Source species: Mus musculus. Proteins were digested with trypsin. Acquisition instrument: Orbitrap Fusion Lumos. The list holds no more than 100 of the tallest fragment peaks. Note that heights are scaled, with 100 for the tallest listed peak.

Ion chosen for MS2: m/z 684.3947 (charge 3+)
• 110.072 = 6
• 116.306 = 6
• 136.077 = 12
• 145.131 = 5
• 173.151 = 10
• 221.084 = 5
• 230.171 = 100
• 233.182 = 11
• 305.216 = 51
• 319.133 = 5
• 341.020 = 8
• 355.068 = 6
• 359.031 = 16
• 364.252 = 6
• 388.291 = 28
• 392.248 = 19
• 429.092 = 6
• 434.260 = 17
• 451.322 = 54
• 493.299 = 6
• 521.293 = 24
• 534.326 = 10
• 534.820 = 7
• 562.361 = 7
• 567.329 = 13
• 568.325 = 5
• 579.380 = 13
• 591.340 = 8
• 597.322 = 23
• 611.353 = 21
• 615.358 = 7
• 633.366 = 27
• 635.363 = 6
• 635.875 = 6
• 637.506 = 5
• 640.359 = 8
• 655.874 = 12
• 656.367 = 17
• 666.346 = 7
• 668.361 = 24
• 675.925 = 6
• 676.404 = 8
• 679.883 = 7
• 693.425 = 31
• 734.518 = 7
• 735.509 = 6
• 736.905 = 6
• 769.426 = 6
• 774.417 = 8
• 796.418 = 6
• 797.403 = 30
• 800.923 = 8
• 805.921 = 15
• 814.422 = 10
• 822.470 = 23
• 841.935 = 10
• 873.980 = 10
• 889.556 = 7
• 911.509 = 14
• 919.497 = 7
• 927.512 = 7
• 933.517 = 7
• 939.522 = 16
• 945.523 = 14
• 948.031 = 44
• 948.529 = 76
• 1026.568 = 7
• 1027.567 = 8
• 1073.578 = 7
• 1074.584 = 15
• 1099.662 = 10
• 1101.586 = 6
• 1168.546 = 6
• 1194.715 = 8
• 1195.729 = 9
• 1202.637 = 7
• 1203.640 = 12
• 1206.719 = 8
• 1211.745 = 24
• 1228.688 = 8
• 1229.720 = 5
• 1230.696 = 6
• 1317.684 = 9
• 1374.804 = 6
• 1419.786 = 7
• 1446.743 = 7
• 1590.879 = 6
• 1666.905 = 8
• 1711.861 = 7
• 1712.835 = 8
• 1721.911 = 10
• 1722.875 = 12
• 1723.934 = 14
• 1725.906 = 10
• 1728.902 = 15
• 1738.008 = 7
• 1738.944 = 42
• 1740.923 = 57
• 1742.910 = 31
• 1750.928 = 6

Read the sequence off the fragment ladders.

The neutral mass is 2050.162 Da for the 3+ precursor at m/z 684.3947.

Start at 19.018 (water plus a proton) and follow the y series from the C-terminus:
y1 451.322: +432.304 = K(+304.21)
y2 579.380: +128.058 = Q
y3 693.425: +114.045 = N
y4 822.470: +129.045 = E
Beyond the last y ion, up to the whole peptide (MH+): 1228.70 = residues not identified by this step

b ions: N-terminus first, starting mass one proton (1.007):
b1 392.248: +391.241 = S with the terminal +304.21
b2 521.293: +129.045 = E
b3 668.361: +147.068 = F
b4 797.403: +129.042 = E
b5 1229.720: +432.317 = K(+304.21)

Sequence matched: (tmtpro)-SEFEK(tmtpro)ENQK(tmtpro) (theoretical mass 2050.152 Da).

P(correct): 99%
Fragment assignments:
  451.322 y1
  579.380 y2
  693.425 y3
  822.470 y4
  392.248 b1
  521.293 b2
  668.361 b3
  797.403 b4
  1229.720 b5
  615.358 b5++
  679.883 b6++
  736.905 b7++
  800.923 b8++
  562.361 y2-NH3
  676.404 y3-NH3
  364.252 a1
  493.299 a2
  640.359 a3
  305.216 whole tag